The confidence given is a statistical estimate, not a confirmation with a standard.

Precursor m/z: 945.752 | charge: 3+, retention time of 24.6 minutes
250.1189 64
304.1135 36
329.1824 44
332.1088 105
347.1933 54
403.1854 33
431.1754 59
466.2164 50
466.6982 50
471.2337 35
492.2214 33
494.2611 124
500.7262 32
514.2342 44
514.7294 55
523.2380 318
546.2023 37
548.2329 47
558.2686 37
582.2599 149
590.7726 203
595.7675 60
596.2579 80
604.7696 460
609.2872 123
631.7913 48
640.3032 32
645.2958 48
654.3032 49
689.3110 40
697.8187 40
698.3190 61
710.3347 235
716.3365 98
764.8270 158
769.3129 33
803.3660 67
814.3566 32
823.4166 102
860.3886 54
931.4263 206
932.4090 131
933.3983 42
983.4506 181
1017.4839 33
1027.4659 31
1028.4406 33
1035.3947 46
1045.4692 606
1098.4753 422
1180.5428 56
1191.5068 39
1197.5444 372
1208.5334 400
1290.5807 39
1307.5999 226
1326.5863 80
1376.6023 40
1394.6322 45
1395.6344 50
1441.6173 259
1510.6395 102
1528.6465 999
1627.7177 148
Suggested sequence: LYGHSSASGANYVSN[Deamidated]EVDC[Carbamidomethyl]LTDFEAK
Confidence: 0.99
Modifications: deamidation on N15 and carbamidomethylation on C19
Chemical formula: C121H179N31O46S
Calculated monoisotopic mass: 2834.2341 Da
Intensity explained: 86%
Bonds covered: 20 of 25
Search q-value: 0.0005
Organism: Myxococcus xanthus
Fragment ions:
ion	m/z
y3-H2O+	329.1824
internal-SN[Deamidated]E	332.1088
y3+	347.1933
internal-VSN[Deamidated]E	431.1754
b10++	466.2164
b4+	471.2337
y4+	494.2611
b11-H2O++	514.2342
b11-NH3++	514.7294
b11++	523.2380
b5+	558.2686
b12-H2O++	595.7675
b12-NH3++	596.2579
b12++	604.7696
y5+	609.2872
b6+	645.2958
b13++	654.3032
b14-NH3++	689.3110
b14++	697.8187
b7-H2O+	698.3190
y6+	710.3347
b7+	716.3365
y13++	764.8270
b8+	803.3660
y14++	814.3566
y7+	823.4166
b9+	860.3886
b10+	931.4263
y8+	983.4506
b11-H2O+	1027.4659
b11-NH3+	1028.4406
b11+	1045.4692
y9+	1098.4753
a12+	1180.5428
b12-NH3+	1191.5068
y10+	1197.5444
b12+	1208.5334
b13-NH3+	1290.5807
b13+	1307.5999
y11+	1326.5863
b14+	1394.6322
b14+ 13C	1395.6344
y12+	1441.6173
y13-H2O+	1510.6395
y13+	1528.6465
y14+	1627.7177

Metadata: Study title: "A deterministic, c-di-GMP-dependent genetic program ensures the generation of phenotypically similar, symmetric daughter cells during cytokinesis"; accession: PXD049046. The material is from Myxococcus xanthus. Sample conditions: material: cells; treatment: biotin 100 µM and cephalexin 35 µg/ml; time: 4 h; medium: 1% CTT liquid medium; extract: streptavidin enrichment of biotinylated proteins, on-bead tryptic digest. Protease for the digest: trypsin. Instrument = Orbitrap Exploris 480; fragmentation = HCD.